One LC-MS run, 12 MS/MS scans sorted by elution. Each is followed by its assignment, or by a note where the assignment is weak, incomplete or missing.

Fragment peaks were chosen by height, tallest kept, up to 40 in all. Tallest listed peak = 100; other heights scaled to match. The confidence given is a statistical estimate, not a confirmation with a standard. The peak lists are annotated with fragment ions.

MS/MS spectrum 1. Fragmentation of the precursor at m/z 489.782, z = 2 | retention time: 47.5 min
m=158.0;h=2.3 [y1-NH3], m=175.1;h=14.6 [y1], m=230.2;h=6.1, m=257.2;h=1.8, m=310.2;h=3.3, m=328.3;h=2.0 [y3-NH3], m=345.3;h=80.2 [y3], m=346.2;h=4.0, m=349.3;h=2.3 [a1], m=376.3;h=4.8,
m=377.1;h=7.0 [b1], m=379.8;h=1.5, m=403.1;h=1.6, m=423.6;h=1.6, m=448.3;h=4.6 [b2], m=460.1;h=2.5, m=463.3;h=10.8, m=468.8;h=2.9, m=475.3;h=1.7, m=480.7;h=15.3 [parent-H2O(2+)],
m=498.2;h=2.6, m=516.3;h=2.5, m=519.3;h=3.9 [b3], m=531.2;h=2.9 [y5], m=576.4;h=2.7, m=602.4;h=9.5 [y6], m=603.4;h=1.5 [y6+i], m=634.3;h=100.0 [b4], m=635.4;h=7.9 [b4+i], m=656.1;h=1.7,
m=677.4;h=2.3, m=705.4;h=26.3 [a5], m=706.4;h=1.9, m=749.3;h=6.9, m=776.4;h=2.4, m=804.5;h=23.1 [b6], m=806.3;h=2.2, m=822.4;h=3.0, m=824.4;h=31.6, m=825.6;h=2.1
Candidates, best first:
1) [TMT6plex]-FAADVAR | 0.95
Chemical formula: C41[13C]4H72N11[15N]O12
Backbone bonds with an ion: 5 of 6
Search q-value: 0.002

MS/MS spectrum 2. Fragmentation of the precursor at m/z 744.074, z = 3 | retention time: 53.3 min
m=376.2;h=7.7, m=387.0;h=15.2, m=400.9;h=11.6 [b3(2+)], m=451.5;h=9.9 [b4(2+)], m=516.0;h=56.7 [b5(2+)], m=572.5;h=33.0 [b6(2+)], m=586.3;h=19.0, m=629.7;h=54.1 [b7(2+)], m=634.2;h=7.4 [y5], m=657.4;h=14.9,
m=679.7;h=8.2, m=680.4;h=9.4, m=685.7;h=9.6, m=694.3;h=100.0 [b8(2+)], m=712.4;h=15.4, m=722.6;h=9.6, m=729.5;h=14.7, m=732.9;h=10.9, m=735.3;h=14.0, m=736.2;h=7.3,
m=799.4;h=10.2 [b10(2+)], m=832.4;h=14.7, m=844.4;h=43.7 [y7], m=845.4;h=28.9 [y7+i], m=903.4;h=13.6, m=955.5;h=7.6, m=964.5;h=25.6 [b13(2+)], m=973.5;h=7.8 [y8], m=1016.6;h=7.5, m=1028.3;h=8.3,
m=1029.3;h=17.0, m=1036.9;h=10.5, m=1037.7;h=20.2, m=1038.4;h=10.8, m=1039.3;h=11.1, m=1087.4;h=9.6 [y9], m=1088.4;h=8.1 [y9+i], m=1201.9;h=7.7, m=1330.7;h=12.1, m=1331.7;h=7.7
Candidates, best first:
1) [TMT6plex]-K[TMT6plex]NVTELNEPLSNEER | 0.99
Chemical formula: C89[13C]8H162N24[15N]2O33
Backbone bonds with an ion: 8 of 14
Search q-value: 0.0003

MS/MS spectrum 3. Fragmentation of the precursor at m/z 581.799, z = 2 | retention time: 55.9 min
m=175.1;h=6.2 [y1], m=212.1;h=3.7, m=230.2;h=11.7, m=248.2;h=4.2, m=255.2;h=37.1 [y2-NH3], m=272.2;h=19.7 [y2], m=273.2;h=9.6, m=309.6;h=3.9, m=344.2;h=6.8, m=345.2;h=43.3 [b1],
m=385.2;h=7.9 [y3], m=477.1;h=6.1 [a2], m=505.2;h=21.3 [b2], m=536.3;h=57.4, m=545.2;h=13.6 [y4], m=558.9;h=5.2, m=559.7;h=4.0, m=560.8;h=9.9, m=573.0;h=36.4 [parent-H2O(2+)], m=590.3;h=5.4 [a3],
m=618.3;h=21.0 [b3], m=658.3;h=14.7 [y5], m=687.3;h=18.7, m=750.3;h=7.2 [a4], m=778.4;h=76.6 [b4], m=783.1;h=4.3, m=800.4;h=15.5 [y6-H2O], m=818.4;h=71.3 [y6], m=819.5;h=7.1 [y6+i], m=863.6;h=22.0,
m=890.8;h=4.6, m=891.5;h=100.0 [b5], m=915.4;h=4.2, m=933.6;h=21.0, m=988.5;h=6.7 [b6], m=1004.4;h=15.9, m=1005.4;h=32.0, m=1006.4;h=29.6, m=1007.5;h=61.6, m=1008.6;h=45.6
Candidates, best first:
1) [TMT6plex]-DC[Carbamidomethyl]LC[Carbamidomethyl]IPR | 0.99
Chemical formula: C45[13C]4H84N13[15N]O14S2
Backbone bonds with an ion: 6 of 6
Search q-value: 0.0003

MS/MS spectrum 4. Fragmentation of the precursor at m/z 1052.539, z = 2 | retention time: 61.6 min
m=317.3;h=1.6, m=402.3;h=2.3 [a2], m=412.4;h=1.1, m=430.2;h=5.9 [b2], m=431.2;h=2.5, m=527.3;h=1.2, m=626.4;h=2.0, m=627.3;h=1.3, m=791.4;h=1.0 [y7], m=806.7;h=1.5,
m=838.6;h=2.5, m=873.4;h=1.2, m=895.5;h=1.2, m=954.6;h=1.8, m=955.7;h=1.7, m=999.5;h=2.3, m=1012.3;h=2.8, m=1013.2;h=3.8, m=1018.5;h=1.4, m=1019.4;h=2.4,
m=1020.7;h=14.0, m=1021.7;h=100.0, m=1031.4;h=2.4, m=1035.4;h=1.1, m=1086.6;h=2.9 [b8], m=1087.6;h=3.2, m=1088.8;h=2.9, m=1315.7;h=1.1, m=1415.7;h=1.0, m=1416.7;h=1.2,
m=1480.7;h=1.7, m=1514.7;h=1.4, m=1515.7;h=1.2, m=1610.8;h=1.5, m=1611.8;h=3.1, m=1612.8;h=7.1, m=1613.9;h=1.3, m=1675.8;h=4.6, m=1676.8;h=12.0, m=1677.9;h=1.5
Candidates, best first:
1) [TMT6plex]-SIPVC[Carbamidomethyl]GQDQVTVAM[Oxidation]TPR | 0.85
Chemical formula: C85[13C]4H151N24[15N]O29S2
Backbone bonds with an ion: 3 of 16
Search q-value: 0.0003

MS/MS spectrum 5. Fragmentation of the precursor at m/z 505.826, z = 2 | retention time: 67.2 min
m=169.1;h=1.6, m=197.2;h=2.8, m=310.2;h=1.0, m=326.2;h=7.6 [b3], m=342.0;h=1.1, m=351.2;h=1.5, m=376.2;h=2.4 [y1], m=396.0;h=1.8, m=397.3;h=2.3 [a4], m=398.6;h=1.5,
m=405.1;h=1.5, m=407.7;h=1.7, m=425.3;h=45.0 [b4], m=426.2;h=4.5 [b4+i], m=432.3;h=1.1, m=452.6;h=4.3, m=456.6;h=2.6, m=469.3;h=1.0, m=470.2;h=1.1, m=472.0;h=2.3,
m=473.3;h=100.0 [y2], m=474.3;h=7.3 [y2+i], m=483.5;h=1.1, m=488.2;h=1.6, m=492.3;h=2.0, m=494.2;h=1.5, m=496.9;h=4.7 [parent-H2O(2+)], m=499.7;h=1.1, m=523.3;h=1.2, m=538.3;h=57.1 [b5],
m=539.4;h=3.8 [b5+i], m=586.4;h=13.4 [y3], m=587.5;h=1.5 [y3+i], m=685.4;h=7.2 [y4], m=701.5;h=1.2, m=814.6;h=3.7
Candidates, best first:
1) DIPVLPK[TMT6plex] | 0.90
Chemical formula: C45[13C]4H84N9[15N]O12
Backbone bonds with an ion: 4 of 6
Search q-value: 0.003

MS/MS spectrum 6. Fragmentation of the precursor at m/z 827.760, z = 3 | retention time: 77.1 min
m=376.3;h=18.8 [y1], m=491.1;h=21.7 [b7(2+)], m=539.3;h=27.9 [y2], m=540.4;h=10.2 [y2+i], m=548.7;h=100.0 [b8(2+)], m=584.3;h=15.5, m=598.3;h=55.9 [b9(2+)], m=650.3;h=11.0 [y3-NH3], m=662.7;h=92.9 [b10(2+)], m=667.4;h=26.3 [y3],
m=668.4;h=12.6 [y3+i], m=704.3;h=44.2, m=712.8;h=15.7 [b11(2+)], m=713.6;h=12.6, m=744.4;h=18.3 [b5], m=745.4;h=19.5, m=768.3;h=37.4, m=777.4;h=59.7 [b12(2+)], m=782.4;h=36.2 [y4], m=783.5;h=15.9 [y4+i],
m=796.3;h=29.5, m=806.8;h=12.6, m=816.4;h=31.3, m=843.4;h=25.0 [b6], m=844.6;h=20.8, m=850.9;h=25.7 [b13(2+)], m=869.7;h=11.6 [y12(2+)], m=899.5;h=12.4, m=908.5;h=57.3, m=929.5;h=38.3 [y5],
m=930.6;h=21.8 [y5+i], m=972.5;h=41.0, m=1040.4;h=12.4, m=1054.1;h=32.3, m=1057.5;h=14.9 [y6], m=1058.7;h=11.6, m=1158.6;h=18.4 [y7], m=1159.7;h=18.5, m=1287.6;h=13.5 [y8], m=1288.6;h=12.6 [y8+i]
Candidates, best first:
1) [TMT6plex]-EGTINVHDVETQFN[Deamidated]QYK[TMT6plex] | 0.90
2) [TMT6plex]-EGTINVHDVETQFNQ[Deamidated]YK[TMT6plex] | 0.10
Chemical formula: C104[13C]8H171N25[15N]2O36
Backbone bonds with an ion: 12 of 16
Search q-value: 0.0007

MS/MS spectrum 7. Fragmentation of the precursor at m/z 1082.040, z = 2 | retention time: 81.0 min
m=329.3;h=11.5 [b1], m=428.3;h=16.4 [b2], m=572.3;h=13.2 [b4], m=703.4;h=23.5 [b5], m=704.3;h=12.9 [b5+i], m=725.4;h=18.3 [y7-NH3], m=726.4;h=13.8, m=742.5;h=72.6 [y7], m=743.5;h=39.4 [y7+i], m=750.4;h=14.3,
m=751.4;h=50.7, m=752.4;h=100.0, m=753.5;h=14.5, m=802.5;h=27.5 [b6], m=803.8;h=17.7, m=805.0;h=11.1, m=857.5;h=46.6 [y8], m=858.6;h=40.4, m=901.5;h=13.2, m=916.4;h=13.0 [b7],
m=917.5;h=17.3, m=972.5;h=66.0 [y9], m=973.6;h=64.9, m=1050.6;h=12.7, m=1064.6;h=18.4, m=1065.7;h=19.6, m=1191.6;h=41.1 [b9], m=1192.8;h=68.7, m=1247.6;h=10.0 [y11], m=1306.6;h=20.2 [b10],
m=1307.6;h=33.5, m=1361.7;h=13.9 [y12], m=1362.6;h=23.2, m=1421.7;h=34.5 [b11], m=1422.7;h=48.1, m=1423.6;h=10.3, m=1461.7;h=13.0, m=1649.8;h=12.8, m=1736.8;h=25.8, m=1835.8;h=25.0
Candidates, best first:
1) [TMT6plex]-VVSGMVNC[Carbamidomethyl]N[Deamidated]DDQGVLLGR | 0.99
Chemical formula: C86[13C]4H152N25[15N]O31S2
Backbone bonds with an ion: 9 of 17

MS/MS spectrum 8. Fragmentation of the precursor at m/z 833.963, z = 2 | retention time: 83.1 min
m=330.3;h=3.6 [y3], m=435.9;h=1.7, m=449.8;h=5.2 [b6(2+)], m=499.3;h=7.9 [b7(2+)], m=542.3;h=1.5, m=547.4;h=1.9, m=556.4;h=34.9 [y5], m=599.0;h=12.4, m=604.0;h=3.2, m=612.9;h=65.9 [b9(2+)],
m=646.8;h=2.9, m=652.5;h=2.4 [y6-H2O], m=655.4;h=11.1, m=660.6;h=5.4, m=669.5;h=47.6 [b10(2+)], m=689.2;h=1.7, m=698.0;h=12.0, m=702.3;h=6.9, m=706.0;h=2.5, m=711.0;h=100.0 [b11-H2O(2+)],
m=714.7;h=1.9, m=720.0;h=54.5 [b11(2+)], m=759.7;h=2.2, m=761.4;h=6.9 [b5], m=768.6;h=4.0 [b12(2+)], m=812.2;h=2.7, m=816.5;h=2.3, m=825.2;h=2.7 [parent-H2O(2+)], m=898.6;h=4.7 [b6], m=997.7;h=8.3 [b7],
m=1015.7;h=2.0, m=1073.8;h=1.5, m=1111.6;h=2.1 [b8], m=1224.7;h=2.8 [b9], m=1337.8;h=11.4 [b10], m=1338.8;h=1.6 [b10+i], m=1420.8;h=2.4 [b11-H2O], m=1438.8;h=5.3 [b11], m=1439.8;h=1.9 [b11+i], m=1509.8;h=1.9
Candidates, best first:
1) [TMT6plex]-ESVTDHVNLITPL | 0.99
Chemical formula: C71[13C]4H124N17[15N]O24
Backbone bonds with an ion: 8 of 12
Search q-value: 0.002

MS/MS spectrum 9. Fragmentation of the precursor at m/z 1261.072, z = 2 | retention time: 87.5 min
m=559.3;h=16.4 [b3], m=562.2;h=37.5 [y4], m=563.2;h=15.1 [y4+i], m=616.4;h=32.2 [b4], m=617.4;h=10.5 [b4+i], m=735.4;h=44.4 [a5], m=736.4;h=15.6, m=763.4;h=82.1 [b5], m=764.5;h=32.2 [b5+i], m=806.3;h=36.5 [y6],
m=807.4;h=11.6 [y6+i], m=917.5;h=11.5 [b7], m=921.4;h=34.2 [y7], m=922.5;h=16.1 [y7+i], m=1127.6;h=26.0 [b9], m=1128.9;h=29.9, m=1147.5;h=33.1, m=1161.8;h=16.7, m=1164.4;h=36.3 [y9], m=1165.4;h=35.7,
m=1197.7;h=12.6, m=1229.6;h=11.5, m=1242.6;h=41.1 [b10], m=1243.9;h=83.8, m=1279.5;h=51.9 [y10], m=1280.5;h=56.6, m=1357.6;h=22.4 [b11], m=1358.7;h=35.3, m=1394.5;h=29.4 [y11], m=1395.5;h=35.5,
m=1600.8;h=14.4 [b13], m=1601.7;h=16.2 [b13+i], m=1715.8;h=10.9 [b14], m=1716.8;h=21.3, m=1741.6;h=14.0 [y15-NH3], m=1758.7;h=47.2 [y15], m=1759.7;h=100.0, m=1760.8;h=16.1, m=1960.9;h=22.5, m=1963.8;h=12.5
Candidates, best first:
1) [TMT6plex]-DLTGFPGPLN[Deamidated]DQDN[Deamidated]EDC[Carbamidomethyl]INR | 0.85
2) [TMT6plex]-DLTGFPGPLN[Deamidated]DQDNEDC[Carbamidomethyl]IN[Deamidated]R | 0.10
Chemical formula: C102[13C]4H162N27[15N]O41S
Backbone bonds with an ion: 10 of 19
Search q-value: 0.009

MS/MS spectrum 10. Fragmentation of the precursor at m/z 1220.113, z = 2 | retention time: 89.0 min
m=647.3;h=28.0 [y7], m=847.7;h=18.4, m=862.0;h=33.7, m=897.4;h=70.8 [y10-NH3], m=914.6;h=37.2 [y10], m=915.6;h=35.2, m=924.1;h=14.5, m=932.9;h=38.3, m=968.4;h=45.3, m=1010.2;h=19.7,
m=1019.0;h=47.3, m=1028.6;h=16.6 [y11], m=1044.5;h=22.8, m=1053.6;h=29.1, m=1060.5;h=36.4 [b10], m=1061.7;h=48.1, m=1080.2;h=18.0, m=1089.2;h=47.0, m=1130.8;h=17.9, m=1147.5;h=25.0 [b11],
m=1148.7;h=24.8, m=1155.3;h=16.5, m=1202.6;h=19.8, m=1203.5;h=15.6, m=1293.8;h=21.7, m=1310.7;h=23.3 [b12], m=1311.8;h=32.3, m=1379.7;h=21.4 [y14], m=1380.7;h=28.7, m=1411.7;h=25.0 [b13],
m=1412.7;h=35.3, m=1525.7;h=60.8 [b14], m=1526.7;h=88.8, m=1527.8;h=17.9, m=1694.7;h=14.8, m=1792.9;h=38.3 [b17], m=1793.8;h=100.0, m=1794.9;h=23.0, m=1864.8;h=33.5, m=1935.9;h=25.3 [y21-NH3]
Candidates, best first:
1) [TMT6plex]-VSAGN[Deamidated]GGSSLSYTNPAVAATSANL | 0.70

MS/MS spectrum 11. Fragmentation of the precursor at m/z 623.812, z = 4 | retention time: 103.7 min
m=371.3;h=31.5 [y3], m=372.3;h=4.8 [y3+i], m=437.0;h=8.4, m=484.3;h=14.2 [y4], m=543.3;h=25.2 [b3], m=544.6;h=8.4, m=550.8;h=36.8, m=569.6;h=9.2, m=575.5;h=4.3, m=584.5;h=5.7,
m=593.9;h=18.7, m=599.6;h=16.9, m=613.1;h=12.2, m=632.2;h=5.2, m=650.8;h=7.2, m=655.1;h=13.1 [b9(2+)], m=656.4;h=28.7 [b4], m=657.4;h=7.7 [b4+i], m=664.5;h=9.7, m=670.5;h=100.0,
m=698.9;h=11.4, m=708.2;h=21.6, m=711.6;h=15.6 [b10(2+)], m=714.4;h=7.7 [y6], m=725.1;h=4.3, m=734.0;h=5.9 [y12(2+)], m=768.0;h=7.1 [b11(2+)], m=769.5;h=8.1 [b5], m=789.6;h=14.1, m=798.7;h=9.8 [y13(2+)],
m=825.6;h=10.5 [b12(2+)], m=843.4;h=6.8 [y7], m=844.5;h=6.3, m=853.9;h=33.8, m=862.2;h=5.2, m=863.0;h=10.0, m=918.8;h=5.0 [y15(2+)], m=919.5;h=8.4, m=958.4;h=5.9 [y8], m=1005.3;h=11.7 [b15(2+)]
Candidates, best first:
1) [TMT6plex]-ALEILQEEDLIDEDDIPVR, carrying a calcium ion in place of two protons (+37.947 Da) at an undetermined site | 0.90

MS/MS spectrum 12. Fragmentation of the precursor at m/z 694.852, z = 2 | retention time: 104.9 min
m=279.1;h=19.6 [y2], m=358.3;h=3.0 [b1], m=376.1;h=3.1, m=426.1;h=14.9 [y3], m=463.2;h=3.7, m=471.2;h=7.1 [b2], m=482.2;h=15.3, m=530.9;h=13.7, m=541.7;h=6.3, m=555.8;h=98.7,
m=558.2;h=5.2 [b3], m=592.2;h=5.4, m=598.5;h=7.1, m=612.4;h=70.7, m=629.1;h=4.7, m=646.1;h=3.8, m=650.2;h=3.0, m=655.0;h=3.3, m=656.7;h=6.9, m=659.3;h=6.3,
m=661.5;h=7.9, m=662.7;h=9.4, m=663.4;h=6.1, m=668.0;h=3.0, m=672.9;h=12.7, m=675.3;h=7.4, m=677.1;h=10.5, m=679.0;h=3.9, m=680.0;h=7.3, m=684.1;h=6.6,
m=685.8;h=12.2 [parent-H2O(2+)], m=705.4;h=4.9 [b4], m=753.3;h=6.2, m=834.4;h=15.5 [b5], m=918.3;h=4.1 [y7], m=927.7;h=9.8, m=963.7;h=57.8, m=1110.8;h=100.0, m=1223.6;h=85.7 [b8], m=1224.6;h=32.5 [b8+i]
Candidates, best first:
1) [TMT6plex]-QLSFEEFIM[Oxidation] | 0.99
Chemical formula: C61[13C]4H98N11[15N]O19S
Backbone bonds with an ion: 8 of 8
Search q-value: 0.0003

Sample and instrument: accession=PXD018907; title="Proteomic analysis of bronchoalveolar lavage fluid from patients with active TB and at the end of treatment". The sample is from Homo sapiens. BALF supernatant filtered, concentrated, albumin/IgG depleted, acetone precipitated, FASP trypsin digestion, TMT 10-plex labelling, pooled, C18 StageTip high-pH fractionation (10 fractions); nanoLC C18, Orbitrap Fusion Lumos, positive DDA SPS-MS3. The sample: material: bronchoalveolar lavage fluid supernatant; mixed groups: active TB pretreatment and end of treatment in one TMT set; extract: albumin and IgG depleted, C18 StageTip fractionated peptides; fraction: fraction 3. The digest was prepared with trypsin. Data were collected with CID fragmentation on Orbitrap Fusion Lumos. MS2 resolution: low (0.5 m/z tolerance).